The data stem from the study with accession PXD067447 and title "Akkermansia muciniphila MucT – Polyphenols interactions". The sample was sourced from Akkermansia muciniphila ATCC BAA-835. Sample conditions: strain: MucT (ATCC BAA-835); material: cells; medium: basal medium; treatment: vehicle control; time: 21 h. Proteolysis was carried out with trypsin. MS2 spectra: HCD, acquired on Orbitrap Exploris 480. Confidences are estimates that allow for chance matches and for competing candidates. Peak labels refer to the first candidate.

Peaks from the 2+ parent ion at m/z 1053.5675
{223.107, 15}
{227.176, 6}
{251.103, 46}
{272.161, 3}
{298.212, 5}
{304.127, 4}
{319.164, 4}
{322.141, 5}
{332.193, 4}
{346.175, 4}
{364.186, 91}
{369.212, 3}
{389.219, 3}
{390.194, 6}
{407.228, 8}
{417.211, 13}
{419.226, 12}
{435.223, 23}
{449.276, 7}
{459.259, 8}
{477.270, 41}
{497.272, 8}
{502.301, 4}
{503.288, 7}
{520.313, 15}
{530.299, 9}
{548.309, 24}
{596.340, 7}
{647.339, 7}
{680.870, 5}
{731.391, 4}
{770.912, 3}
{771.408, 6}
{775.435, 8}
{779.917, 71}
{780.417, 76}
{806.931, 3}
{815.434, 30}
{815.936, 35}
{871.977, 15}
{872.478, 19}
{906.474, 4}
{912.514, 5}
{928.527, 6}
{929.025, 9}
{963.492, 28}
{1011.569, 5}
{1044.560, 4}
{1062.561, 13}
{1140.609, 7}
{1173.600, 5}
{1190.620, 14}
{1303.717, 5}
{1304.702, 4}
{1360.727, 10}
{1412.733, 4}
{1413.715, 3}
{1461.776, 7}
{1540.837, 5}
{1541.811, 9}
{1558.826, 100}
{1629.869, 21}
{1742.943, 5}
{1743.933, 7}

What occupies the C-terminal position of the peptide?
Lysine, K.

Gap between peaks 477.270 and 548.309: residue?
The gap comes to 71.039. The residue that fits is alanine (A), residue mass 71.037.

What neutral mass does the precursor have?
(m/z − 1.00728) × 2 = 2105.120 Da.

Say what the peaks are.
| m/z | ion |
|---|---|
| 332.193 | y3 +GQK |
| 419.226 | y4 +S |
| 647.339 | y6 +VE |
| 775.435 | y7 +K |
| 906.474 | y8 +M |
| 963.492 | y9 +G |
| 1062.561 | y10 +V |
| 1190.620 | y11 +Q |
| 1303.717 | y12 +L |
| 1360.727 | y13 +G |
| 680.870 | y13 2+ |
| 1461.776 | y14 +T |
| 731.391 | y14 2+ |
| 1558.826 | y15 +P |
| 779.917 | y15 2+ |
| 1629.869 | y16 +A |
| 815.434 | y16 2+ |
| 1742.943 | y17 +L |
| 871.977 | y17 2+ |
| 928.527 | y18 2+ +I |
| 251.103 | b2 +SY |
| 364.186 | b3 +I |
| 477.270 | b4 +L |
| 548.309 | b5 +A |
| 1173.600 | y11-NH3 |
| 770.912 | y15-H2O 2+ |
| 806.931 | y16-NH3 2+ |
| 346.175 | b3-H2O |
| 459.259 | b4-H2O |
| 530.299 | b5-H2O |
| 223.107 | a2 |
| 449.276 | a4 |
| 520.313 | a5 |
| 227.176 | internal IL |
| 272.161 | internal TGL |
| 298.212 | internal ILA |
| 369.212 | internal PTGL |
| 497.272 | internal PTGLQ |
| 596.340 | internal PTGLQV |
| 780.417 | y15 2+ isotope |
| 815.936 | y16 2+ isotope |
| 872.478 | y17 2+ isotope |
| 929.025 | y18 2+ isotope |
| 1743.933 | y17 isotope |

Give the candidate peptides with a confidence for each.
1. SYILAPTGLQVGMKVESGQK	secure

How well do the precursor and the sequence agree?
With a calculated m/z of 1053.5668, the error comes to +0.7 ppm.

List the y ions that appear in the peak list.
y3, y4, y6, y7, y8, y9, y10, y11, y12, y13, y14, y15, y16, y17 and y18.

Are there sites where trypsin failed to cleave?
1 missed: after K14.